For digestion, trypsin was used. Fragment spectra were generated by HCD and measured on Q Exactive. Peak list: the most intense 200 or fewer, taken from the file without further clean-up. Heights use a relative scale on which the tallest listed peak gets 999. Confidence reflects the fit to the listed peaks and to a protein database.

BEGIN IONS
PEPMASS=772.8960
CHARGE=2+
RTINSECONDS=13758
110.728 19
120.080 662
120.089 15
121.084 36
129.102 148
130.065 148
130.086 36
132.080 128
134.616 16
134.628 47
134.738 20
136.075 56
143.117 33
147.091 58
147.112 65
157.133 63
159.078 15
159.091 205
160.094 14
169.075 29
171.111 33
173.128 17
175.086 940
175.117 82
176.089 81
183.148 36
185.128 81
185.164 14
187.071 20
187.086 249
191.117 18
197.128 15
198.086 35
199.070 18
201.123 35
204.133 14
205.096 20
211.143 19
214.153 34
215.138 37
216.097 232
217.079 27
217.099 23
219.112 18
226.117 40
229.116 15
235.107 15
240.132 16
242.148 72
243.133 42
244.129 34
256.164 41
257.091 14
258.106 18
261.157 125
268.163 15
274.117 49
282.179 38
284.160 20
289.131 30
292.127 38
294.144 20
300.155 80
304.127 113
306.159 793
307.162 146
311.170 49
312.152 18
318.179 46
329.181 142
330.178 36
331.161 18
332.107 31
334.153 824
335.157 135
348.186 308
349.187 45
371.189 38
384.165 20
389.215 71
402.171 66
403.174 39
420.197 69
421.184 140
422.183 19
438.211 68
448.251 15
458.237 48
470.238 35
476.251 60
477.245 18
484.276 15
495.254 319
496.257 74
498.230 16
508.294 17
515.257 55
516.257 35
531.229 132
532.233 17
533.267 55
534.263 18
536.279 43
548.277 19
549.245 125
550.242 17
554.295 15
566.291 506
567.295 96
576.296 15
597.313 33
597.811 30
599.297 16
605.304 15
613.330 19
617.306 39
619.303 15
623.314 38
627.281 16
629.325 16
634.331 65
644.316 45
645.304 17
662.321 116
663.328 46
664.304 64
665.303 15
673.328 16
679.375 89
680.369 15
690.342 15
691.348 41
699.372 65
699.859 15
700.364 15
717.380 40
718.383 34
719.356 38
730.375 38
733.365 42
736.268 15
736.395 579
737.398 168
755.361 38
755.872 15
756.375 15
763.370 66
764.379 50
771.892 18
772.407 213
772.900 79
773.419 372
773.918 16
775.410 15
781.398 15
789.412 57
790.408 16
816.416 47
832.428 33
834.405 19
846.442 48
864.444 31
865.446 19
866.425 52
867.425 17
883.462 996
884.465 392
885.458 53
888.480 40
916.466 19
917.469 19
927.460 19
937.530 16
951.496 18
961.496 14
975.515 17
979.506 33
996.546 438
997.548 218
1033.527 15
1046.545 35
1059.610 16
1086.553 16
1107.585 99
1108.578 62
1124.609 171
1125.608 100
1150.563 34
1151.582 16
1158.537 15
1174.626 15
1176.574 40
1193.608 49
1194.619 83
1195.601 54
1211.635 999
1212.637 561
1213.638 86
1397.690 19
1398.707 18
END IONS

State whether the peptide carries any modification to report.
Nope.

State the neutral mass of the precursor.
Neutral mass = 2 × (m/z − 1.00728) = 1543.777 Da.

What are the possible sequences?
  FWSQIFGIAFSNK, probability 99%

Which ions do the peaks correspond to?
147.112 = y1, 261.157 = y2, 348.186 = y3, 495.254 = y4, 566.291 = y5, 679.375 = y6, 736.395 = y7, 883.462 = y8, 996.546 = y9, 1124.609 = y10, 1211.635 = y11, 699.372 = y12^2, 334.153 = b2, 421.184 = b3, 549.245 = b4, 662.321 = b5, 866.425 = b7, 979.506 = b8, 129.102 = y1-H2O, 130.086 = y1-NH3, 244.129 = y2-NH3, 330.178 = y3-H2O, 331.161 = y3-NH3, 477.245 = y4-H2O, 548.277 = y5-H2O, 1107.585 = y10-NH3, 554.295 = y10-NH3^2, 1194.619 = y11-NH3, 597.313 = y11-H2O^2, 531.229 = b4-H2O, 644.316 = b5-H2O, 645.304 = b5-NH3, 961.496 = b8-H2O, 306.159 = a2, 634.331 = a5, 772.900 = p^2, 143.117 = int. GI-CO, 157.133 = int. IA-CO, 171.111 = int. GI, 185.128 = int. IA, 191.117 = int. AF-CO, 198.086 = int. SQ-H2O, 205.096 = int. FG, 214.153 = int. QI-CO, 216.097 = int. SQ, 219.112 = int. AF, 235.107 = int. FS, 242.148 = int. QI, 274.117 = int. WS, 311.170 = int. SQI-H2O, 318.179 = int. IFG, 329.181 = int. SQI, 389.215 = int. QIF, 476.251 = int. SQIF, 515.257 = int. WSQI, 120.080 = immonium F, 159.091 = immonium W, 121.084 = immonium F iso1, 160.094 = immonium W iso1, 217.099 = int. SQ iso1, 307.162 = a2 iso1, 335.157 = b2 iso1, 349.187 = y3 iso1, 422.183 = b3 iso1, 496.257 = y4 iso1, 516.257 = int. WSQI iso1, 532.233 = b4-H2O iso1, 567.295 = y5 iso1, 597.811 = y11-H2O^2 iso1, 663.328 = b5 iso1, 737.398 = y7 iso1, 867.425 = b7 iso1, 884.465 = y8 iso1, 997.548 = y9 iso1, 1125.608 = y10 iso1, 1212.637 = y11 iso1, 1213.638 = y11 iso2

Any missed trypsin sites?
Missed cleavages: none.

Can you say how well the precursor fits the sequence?
The expected m/z is 772.8985, making the error -3.2 ppm.